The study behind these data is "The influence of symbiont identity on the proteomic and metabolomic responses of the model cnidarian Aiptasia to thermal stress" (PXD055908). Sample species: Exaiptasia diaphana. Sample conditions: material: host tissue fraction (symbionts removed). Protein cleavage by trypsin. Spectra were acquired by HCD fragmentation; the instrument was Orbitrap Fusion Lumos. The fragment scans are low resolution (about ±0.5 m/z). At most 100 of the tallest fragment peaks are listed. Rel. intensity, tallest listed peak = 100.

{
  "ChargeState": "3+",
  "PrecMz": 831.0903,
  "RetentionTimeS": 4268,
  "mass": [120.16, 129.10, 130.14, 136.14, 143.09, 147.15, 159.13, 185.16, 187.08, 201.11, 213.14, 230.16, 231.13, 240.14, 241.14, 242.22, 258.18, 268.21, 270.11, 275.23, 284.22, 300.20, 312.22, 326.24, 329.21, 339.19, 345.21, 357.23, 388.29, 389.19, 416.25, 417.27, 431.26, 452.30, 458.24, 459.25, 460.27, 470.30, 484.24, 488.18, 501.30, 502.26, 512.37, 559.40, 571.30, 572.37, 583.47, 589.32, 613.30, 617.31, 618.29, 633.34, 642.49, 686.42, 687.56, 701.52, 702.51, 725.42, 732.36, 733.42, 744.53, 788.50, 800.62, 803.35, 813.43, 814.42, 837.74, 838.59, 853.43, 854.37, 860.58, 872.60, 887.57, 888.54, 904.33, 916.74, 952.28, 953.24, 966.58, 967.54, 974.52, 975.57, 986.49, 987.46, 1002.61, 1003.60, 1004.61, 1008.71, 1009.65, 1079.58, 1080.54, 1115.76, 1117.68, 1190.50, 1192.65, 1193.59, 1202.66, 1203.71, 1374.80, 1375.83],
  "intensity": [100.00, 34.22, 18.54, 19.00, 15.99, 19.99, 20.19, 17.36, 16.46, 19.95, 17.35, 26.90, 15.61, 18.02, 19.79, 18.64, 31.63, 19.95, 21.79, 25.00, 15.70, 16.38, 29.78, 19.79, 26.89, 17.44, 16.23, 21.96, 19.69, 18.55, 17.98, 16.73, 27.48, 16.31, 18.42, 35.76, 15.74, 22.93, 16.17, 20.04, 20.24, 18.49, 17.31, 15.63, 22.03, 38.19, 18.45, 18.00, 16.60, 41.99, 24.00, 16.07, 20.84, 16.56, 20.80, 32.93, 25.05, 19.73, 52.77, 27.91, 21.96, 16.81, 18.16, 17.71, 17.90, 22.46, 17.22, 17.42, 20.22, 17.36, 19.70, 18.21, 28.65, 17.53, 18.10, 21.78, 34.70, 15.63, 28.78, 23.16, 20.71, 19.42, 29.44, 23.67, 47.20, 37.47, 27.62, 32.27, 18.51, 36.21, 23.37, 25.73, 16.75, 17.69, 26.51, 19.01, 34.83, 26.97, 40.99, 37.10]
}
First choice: QEAFLADDNLGDSLDSVEALIKK
Certainty: 0.99
Could also be: -
Molecular formula: C108H175N27O40
Precursor error: +0.0 ppm
Matched intensity: 42%
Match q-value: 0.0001
From protein: Spectrin alpha chain (A0A913XIN2)
Position in protein: 490-512
Annotated peaks: 147.15 = y1, 275.23 = y2, 388.29 = y3, 501.30 = y4, 572.37 = y5, 701.52 = y6, 800.62 = y7, 887.57 = y8, 1002.61 = y9, 1115.76 = y10, 1202.66 = y11, 1374.80 = y13, 744.53 = y14^2+, 916.74 = y17^2+, 952.28 = y18^2+, 1008.71 = y19^2+, 258.18 = b2, 329.21 = b3, 589.32 = b5, 803.35 = b15^2+, 129.10 = y1-18, 240.14 = b2-18, 241.14 = b2-17, 458.24 = b4-18, 571.30 = b5-18, 986.49 = b9-18, 230.16 = a2, 459.25 = y13^3+ or b4-17, 1117.68 = y21^2+ or b10, 120.16 = immonium F, 888.54 = y8 isotope, 1003.60 = y9 isotope, 1203.71 = y11 isotope, 1375.83 = y13 isotope